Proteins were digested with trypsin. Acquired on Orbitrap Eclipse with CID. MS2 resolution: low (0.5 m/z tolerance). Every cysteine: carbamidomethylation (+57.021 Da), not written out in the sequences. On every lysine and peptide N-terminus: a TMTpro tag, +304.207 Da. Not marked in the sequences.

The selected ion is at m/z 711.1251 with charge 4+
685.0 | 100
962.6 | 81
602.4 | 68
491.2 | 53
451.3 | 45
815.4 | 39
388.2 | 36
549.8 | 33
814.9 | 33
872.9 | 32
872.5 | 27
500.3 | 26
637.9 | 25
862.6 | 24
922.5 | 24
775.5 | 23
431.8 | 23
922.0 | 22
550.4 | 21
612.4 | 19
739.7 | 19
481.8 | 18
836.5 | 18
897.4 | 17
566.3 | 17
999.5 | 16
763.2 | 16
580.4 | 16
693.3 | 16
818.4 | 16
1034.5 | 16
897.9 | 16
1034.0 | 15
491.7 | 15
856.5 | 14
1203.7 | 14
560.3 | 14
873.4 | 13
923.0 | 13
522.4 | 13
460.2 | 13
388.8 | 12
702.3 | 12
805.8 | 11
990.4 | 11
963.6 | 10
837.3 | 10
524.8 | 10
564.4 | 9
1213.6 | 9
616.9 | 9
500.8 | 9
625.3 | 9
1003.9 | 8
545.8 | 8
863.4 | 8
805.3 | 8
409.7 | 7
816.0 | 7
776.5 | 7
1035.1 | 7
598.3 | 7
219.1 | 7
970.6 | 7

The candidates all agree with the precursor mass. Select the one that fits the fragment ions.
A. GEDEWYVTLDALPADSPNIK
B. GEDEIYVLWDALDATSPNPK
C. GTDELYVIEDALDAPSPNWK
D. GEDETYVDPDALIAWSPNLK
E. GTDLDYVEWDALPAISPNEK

Which one? D, GEDETYVDPDALIAWSPNLK. Looking at matched b and y ions, we get 8 for A, 2 for B, 3 for C, 17 for D and 2 for E.

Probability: 99%
Matched peaks:
451.3,y1
564.4,y2
775.5,y4
388.2,y4++
862.6,y5
431.8,y5++
524.8,y6++
560.3,y7++
616.9,y8++
815.4,y12++
872.9,y13++
922.0,y14++
491.2,b2
836.5,b5
999.5,b6
549.8,b7++
1213.6,b8
805.3,b12++
897.4,b14++
990.4,b15++
1034.5,b16++
818.4,b5-H2O
776.5,y4 M+1
837.3,b5 M+1
863.4,y5 M+1